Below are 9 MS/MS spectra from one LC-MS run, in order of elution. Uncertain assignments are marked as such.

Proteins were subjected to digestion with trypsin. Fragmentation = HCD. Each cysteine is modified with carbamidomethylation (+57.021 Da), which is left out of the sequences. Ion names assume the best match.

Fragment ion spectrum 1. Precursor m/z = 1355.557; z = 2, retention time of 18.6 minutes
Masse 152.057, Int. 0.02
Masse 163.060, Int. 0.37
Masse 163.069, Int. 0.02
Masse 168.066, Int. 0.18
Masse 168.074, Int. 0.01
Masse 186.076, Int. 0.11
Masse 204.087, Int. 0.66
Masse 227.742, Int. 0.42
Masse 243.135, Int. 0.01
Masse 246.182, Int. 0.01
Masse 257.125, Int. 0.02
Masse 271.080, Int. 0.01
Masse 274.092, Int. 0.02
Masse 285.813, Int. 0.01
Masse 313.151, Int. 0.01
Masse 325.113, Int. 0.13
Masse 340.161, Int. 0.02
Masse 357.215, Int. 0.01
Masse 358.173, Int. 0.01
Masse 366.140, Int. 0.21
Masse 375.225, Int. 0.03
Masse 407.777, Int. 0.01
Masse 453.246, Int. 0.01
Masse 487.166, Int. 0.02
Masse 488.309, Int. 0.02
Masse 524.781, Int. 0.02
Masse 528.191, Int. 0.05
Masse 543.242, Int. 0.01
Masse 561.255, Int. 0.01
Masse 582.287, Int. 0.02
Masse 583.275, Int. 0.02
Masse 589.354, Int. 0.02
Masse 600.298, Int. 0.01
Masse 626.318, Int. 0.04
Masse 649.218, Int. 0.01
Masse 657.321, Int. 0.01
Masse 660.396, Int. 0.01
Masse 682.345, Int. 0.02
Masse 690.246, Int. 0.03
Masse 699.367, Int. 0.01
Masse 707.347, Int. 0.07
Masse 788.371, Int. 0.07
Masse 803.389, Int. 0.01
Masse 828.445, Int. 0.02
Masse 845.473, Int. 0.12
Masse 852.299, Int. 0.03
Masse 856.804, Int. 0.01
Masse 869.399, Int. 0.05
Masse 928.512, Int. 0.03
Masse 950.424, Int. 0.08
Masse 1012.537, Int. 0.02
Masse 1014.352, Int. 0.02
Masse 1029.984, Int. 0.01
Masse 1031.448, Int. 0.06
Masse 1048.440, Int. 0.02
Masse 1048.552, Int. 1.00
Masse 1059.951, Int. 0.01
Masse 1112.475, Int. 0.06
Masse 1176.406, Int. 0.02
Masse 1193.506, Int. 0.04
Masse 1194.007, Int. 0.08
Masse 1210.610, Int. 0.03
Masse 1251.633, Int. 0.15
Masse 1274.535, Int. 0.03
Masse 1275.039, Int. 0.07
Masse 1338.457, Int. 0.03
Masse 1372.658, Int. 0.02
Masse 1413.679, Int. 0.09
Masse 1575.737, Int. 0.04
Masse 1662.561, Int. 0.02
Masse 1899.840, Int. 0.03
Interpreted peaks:
mz,ion
246.182,y2+
375.225,y3+
488.309,y4+
589.354,y5+
660.396,y6+
257.125,b3+
358.173,b4+
600.298,b6+
699.367,b7+
357.215,y3-H2O+
340.161,b4-H2O+
453.246,b5-H2O+
582.287,b6-H2O+
583.275,b6-NH3+
682.345,b7-NH3+
168.066,ox HexNAc-2H2O
186.076,ox HexNAc-H2O
204.087,ox HexNAc
366.140,ox HexHexNAc
524.781,Y1++
528.191,ox Hex2HexNAc
626.318,Y2++
707.347,Y3++
788.371,Y4++
845.473,Y0+
869.399,Y5++
1048.552,Y1+
1251.633,Y2+
1413.679,Y3+
1575.737,Y4+
243.135,int. IE
Ranking:
1. AN(+1864.63)ATIEVK (confidence 90%)

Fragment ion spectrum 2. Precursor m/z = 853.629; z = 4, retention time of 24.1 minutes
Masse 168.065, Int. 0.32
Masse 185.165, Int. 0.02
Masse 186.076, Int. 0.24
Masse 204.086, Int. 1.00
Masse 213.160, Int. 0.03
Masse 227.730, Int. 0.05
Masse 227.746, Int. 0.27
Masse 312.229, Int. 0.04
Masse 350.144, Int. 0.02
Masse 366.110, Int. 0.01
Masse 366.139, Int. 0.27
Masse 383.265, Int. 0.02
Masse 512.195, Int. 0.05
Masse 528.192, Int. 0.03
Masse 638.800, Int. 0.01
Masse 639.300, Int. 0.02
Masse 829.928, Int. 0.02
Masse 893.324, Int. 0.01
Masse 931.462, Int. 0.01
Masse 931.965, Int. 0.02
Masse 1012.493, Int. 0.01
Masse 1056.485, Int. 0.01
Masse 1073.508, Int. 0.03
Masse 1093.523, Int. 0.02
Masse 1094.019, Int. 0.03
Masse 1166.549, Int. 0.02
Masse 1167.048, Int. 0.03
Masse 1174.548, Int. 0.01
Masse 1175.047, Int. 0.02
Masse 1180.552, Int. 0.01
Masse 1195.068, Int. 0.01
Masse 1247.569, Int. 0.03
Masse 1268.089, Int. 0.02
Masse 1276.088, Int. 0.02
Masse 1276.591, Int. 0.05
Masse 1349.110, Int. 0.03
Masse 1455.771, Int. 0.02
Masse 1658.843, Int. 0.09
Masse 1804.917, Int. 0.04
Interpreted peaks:
mz,ion
1073.508,y10+
213.160,b2+
312.229,b3+
383.265,b4+
1056.485,y10-NH3+
185.165,a2+
168.065,ox HexNAc-2H2O
186.076,ox HexNAc-H2O
204.086,ox HexNAc
366.139,ox HexHexNAc
512.195,ox HexHexNAcFuc
528.192,ox Hex2HexNAc
829.928,Y1++
931.462,Y2++
1012.493,Y3++
1093.523,Y4++
1174.548,Y5++
1455.771,Y0+
1658.843,Y1+
1804.917,Y1+Fuc+
931.965,Y2++ 13C
1094.019,Y4++ 13C
1175.047,Y5++ 13C
Ranking:
1. VLVAPPSEEANTTK carrying about 1956 Da of N-glycan of unsettled composition (confidence 90%)

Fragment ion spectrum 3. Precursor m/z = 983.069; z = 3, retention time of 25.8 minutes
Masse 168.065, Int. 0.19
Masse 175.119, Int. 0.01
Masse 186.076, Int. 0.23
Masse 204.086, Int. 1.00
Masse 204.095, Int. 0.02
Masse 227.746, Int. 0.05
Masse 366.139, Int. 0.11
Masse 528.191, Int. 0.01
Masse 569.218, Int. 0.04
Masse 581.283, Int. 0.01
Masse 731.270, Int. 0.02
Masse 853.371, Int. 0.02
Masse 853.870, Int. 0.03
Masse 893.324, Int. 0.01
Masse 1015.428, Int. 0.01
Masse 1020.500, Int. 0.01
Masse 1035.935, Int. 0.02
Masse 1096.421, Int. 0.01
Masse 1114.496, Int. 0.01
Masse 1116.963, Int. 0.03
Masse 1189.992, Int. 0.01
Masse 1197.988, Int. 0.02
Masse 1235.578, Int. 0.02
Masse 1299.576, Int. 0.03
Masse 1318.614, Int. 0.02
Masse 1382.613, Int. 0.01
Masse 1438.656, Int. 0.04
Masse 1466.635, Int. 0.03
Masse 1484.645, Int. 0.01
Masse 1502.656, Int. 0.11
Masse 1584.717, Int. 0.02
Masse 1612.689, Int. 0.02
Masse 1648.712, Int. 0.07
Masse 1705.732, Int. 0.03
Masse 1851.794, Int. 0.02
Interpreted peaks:
mz,ion
175.119,y1+
581.283,y4+
1114.496,y9+
168.065,ox HexNAc-2H2O
186.076,ox HexNAc-H2O
204.086,ox HexNAc
366.139,ox HexHexNAc
528.191,ox Hex2HexNAc
853.371,Y2++
1015.428,Y4++
1299.576,Y0+
1502.656,Y1+
1648.712,Y1+Fuc+
1705.732,Y2+
1851.794,Y2+Fuc+
853.870,Y2++ 13C
Ranking:
1. N(+1647.61)ATGM(+15.99)EVGWYR (confidence 90%)

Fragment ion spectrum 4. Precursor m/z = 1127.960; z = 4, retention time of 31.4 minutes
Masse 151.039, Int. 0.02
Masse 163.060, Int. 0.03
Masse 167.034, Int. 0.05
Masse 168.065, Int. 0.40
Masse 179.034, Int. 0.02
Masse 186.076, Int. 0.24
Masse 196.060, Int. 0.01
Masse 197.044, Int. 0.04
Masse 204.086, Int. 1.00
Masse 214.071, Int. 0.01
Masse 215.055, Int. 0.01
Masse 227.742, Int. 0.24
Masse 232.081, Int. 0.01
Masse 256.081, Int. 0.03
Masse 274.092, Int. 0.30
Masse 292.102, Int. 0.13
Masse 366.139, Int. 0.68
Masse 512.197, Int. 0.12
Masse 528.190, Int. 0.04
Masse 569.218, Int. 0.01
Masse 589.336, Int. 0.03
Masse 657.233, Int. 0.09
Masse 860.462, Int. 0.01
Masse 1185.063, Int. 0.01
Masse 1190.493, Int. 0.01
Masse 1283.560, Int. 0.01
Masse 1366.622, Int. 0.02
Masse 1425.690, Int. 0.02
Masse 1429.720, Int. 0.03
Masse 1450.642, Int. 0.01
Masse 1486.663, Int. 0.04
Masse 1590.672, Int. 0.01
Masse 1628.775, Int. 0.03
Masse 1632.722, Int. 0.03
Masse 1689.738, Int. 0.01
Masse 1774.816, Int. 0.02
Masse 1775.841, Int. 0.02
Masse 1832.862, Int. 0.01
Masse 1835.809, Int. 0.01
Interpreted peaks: -
Ranking: unknown

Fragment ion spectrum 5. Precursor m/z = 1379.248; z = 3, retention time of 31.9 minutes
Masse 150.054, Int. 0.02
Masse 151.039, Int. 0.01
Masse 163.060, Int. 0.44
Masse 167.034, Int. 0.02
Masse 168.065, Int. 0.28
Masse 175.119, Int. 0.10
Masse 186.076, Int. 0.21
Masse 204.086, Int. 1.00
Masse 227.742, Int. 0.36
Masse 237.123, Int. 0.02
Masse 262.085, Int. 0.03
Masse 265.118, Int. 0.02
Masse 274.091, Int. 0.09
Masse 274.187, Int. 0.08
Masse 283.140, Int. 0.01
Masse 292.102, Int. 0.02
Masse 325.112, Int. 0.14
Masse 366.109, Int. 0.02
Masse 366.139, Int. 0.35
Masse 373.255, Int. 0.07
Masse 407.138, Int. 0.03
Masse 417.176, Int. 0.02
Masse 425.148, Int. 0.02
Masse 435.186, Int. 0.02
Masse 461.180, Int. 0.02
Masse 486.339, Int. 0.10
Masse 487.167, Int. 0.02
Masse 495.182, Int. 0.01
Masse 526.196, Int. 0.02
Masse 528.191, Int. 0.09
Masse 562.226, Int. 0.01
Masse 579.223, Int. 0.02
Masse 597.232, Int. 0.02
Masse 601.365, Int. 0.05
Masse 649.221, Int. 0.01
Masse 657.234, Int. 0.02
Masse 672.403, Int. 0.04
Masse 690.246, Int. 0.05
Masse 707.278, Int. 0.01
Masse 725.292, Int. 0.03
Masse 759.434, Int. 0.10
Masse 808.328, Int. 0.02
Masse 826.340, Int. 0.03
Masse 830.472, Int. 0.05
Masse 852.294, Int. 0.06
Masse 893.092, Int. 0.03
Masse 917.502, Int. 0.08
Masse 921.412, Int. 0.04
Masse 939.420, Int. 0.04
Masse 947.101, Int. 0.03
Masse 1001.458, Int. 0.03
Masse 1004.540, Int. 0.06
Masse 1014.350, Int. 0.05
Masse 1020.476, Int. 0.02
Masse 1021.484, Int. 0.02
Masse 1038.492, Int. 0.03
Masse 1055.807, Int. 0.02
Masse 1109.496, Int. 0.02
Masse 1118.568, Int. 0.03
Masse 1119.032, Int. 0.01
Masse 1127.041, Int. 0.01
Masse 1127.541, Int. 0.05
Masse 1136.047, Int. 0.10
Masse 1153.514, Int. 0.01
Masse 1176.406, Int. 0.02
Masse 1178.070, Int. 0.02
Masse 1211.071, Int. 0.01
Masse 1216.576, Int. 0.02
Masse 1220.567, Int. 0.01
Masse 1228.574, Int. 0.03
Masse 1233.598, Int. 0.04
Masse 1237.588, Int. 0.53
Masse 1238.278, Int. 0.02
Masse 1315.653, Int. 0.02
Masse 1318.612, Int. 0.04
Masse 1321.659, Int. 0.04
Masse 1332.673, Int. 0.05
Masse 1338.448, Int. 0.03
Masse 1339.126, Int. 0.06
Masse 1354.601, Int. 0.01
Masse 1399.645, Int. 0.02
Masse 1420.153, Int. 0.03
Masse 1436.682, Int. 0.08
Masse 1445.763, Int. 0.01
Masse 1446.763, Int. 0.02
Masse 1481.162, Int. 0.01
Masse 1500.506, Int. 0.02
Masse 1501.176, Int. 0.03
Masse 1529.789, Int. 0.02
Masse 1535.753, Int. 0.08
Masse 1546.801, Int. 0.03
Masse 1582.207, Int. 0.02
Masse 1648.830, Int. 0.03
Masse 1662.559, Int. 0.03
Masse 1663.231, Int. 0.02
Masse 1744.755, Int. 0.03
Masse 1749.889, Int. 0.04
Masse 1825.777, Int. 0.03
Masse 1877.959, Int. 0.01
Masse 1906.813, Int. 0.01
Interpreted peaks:
mz,ion
175.119,y1+
274.187,y2+
373.255,y3+
486.339,y4+
601.365,y5+
672.403,y6+
759.434,y7+
830.472,y8+
917.502,y9+
1004.540,y10+
1118.568,y11+
1233.598,y12+
1332.673,y13+
1445.763,y14+
1546.801,y15+
265.118,b2+
425.148,b3+
526.196,b4+
597.232,b5+
725.292,b6+
826.340,b7+
939.420,b8+
1038.492,b9+
1153.514,b10+
1354.601,b12+
1216.576,y12-NH3+
1315.653,y13-NH3+
1529.789,y15-NH3+
407.138,b3-H2O+
579.223,b5-H2O+
707.278,b6-H2O+
808.328,b7-H2O+
921.412,b8-H2O+
1020.476,b9-H2O+
237.123,a2+
168.065,ox HexNAc-2H2O
186.076,ox HexNAc-H2O
204.086,ox HexNAc
366.139,ox HexHexNAc
528.191,ox Hex2HexNAc
893.092,Y2+++
947.101,Y3+++
1136.047,Y0++
1237.588,Y1++
1339.126,Y2++
1420.153,Y3++
1501.176,Y4++
1582.207,Y5++
262.085,int. TC
461.180,int. CTAQ
1021.484,b9-H2O+ 13C
1446.763,y14+ 13C
Ranking:
1. YTCTAQTIVDNSSASADLVVR plus an N-glycan near 1865 Da; its composition is open (confidence 90%)

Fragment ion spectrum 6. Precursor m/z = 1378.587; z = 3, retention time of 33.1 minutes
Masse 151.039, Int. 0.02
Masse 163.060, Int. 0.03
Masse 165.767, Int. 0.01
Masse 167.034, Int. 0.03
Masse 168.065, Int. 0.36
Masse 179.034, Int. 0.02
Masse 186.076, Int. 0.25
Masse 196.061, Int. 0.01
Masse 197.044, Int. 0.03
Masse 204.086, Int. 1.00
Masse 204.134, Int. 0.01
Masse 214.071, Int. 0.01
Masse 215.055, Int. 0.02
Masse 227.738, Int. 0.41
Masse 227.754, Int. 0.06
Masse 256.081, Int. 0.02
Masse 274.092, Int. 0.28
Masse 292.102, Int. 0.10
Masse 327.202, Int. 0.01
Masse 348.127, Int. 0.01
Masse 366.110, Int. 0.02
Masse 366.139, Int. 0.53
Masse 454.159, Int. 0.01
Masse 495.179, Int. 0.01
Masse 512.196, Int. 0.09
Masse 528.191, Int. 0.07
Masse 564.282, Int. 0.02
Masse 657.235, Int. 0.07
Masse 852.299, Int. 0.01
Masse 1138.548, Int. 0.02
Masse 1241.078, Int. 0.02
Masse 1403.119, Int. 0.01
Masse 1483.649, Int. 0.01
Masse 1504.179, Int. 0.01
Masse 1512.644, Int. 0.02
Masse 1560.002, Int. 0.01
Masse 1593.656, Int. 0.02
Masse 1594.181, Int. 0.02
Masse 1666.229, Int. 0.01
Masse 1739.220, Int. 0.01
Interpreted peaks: -
Ranking: no reliable match

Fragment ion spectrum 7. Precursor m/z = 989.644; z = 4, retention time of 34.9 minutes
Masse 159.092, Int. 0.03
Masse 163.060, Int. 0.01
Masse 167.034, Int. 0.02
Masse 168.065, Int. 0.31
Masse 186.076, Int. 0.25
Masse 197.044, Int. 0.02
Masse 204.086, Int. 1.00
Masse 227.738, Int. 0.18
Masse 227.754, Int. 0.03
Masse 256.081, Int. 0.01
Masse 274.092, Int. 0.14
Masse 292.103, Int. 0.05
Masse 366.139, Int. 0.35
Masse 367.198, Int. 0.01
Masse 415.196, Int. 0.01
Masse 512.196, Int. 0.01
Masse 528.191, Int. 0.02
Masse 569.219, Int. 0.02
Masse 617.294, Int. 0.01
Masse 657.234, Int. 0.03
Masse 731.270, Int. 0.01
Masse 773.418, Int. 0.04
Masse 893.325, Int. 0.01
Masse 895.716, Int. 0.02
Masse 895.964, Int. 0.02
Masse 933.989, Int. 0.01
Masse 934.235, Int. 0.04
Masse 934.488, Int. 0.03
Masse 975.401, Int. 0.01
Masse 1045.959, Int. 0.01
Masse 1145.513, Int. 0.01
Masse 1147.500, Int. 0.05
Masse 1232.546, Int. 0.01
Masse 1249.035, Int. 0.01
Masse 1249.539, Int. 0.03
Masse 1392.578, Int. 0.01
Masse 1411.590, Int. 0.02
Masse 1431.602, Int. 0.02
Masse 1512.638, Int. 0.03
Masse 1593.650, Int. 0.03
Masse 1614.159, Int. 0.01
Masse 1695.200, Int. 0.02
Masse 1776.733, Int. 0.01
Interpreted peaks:
mz,ion
367.198,y3+
617.294,y5+
975.401,y8+
1145.513,y10+
1232.546,y11+
1392.578,y12+
415.196,b3+
168.065,ox HexNAc-2H2O
186.076,ox HexNAc-H2O
204.086,ox HexNAc
366.139,ox HexHexNAc
528.191,ox Hex2HexNAc
1045.959,Y0++
1147.500,Y1++
1249.035,Y2++
159.092,W immonium
1249.539,Y2++ 13C
Ranking:
1. LDWLGNCSGLNDESYGYK carrying about 1865 Da of N-glycan of unsettled composition (confidence 90%)

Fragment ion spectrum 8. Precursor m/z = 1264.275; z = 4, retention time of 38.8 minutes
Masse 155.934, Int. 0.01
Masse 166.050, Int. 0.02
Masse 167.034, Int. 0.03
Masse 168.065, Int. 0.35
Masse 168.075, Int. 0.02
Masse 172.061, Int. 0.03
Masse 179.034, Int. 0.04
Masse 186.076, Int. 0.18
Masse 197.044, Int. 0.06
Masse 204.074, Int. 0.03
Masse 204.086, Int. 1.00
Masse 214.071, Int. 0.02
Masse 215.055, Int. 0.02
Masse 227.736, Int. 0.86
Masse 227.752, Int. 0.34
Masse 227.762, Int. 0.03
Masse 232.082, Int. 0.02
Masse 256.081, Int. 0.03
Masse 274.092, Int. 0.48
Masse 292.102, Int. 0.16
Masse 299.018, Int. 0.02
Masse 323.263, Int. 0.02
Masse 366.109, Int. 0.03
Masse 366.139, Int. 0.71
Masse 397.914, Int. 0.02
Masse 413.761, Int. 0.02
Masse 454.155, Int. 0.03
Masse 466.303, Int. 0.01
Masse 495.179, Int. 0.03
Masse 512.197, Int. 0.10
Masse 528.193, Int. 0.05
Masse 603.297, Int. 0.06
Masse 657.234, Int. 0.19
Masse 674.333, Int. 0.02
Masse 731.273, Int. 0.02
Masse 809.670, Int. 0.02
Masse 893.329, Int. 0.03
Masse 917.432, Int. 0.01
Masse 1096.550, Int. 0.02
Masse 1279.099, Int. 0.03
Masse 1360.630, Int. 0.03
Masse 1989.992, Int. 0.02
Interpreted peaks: -
Ranking: unknown

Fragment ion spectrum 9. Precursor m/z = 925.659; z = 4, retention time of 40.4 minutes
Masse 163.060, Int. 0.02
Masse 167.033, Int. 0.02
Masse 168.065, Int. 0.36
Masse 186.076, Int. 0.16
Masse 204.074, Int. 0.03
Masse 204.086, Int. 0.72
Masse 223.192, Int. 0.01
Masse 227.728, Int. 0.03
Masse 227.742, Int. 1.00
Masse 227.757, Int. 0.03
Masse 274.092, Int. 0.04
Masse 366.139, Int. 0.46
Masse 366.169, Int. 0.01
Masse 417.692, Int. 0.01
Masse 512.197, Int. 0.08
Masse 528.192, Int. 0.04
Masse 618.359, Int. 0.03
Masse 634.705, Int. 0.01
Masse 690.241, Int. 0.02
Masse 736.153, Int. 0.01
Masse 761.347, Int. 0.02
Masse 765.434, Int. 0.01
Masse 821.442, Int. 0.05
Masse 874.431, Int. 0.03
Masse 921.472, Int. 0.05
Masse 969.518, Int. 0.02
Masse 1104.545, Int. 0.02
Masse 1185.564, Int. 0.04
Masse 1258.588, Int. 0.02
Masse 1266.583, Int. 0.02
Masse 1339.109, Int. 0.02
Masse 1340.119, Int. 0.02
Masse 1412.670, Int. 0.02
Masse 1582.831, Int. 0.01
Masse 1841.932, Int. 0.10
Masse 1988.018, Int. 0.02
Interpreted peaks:
mz,ion
618.359,y5+
765.434,y6+
761.347,b7+
874.431,b8+
168.065,ox HexNAc-2H2O
186.076,ox HexNAc-H2O
204.086,ox HexNAc
366.139,ox HexHexNAc
512.197,ox HexHexNAcFuc
528.192,ox Hex2HexNAc
921.472,Y1++
1841.932,Y1+
1988.018,Y1+Fuc+
Ranking:
1. MTQESALIFPFLNK with an N-glycan of about 2061 Da, composition not settled (confidence 90%)